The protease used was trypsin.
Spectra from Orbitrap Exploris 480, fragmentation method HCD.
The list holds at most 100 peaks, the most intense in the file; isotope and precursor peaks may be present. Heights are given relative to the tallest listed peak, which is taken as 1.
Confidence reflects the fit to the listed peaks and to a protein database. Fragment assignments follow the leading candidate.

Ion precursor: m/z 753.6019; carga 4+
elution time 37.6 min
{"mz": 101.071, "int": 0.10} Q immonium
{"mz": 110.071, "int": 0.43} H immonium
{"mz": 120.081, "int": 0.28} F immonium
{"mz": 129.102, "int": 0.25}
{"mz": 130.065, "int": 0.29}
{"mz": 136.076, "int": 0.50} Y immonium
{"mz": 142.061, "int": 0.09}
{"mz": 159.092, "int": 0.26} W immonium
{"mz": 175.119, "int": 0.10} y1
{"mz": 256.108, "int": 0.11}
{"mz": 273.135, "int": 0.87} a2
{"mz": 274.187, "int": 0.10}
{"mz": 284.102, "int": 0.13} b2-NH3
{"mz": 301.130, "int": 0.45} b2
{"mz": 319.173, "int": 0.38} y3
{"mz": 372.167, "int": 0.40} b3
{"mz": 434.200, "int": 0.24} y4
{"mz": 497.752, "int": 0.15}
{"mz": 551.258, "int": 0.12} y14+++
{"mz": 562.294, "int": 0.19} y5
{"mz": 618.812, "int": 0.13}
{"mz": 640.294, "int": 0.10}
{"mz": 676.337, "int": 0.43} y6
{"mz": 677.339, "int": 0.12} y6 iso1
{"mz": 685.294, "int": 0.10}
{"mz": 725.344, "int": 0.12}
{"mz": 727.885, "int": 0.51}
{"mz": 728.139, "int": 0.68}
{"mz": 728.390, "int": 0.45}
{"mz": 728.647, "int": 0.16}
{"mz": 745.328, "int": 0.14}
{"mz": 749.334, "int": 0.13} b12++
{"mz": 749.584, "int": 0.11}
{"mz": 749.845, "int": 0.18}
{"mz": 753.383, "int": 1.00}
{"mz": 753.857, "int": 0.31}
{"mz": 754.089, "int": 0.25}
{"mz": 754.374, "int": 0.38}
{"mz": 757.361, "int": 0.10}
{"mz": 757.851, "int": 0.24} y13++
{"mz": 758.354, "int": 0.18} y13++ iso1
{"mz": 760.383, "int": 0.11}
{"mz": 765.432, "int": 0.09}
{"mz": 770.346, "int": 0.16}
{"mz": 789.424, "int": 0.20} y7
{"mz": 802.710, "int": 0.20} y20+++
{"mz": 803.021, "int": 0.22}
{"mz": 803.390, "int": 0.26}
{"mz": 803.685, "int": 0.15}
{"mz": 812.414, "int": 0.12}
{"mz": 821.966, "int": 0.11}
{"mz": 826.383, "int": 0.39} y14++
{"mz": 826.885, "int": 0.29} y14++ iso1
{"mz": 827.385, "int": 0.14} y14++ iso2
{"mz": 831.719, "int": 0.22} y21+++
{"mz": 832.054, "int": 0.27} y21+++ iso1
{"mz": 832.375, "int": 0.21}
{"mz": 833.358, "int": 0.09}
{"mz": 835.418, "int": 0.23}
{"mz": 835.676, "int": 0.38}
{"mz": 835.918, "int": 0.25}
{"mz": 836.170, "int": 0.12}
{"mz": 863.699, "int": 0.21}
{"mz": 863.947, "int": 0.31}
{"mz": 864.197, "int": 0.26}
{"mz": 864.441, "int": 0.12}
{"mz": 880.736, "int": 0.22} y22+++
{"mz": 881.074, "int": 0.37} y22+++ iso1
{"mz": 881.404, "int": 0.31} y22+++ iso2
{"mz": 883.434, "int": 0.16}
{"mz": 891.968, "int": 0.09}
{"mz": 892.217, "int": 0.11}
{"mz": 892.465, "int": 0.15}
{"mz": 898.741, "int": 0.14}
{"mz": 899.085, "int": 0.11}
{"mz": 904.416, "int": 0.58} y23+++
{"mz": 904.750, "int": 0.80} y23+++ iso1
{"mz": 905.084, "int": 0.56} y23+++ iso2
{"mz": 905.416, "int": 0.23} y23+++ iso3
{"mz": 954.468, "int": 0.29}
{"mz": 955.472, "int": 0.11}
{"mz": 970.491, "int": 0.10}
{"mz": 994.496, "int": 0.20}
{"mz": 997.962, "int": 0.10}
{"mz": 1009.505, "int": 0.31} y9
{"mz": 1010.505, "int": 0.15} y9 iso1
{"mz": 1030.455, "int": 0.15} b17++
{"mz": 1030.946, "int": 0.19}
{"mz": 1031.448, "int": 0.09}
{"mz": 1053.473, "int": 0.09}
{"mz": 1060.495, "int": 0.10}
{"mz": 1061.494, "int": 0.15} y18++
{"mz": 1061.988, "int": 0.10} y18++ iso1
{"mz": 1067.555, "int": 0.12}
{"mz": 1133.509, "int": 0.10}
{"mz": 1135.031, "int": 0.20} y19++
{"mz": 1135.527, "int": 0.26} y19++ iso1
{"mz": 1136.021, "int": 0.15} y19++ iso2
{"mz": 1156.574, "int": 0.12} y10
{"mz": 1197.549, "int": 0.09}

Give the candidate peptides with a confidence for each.
NWAFSHFQDVQHGDWFGYLNKDGSR - highly likely, 90%